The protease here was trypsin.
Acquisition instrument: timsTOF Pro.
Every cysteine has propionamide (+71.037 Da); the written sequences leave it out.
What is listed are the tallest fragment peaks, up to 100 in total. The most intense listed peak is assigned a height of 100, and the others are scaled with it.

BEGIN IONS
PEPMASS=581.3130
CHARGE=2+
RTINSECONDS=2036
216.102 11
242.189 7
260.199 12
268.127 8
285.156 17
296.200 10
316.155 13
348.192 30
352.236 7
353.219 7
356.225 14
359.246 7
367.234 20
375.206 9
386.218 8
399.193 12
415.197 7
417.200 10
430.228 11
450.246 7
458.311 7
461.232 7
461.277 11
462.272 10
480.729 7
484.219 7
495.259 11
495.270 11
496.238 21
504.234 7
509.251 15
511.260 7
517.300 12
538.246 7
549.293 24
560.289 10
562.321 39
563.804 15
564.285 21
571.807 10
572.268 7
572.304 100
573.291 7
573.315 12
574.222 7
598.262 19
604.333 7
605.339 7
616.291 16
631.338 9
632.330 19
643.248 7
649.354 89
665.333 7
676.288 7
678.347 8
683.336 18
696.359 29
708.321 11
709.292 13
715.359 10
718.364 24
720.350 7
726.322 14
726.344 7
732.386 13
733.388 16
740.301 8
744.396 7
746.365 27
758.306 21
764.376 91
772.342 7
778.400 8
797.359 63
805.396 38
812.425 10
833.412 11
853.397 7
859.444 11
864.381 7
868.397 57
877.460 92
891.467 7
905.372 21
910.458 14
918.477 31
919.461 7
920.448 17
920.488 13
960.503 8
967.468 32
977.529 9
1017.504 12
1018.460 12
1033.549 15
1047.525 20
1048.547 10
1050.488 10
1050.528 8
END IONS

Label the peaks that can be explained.
mz,ion
268.13,b3-NH3
285.16,b3
348.19,y3
417.20,internal LDST
430.23,y8-H2O++
461.28,y4
495.26,b5-H2O
496.24,b5-NH3
562.32,y5
572.30,precursor-H2O++
631.34,y6-H2O
632.33,y6-NH3
649.35,y6
683.34,b7-H2O
746.37,y7-H2O
764.38,y7
859.44,y8-H2O
877.46,y8
910.46,b9-H2O
1033.55,y10

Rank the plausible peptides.
QGVLDSTLNSK, 99%

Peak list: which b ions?
b3.